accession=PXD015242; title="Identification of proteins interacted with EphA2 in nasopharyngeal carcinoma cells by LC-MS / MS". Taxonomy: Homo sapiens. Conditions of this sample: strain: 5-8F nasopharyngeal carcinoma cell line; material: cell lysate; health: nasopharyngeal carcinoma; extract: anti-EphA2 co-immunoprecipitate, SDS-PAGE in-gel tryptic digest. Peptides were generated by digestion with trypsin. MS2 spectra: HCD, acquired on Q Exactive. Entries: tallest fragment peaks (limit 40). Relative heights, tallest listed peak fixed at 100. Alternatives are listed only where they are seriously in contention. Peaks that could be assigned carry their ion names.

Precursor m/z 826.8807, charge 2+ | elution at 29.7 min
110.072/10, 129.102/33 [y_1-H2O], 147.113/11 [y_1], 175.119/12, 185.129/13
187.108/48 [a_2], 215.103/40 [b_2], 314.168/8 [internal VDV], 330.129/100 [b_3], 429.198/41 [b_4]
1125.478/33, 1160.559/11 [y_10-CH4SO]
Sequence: DVDVVC(cam)VDM(ox)SIEQK
Confidence: strong, 90%
Error: +2.1 ppm
Intensity explained: 81%
Backbone bonds with an ion: 4 of 13
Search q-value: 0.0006
Source protein: Transcription termination factor 1 (TTF1, Q15361)
Measured neutral mass: 1651.747 Da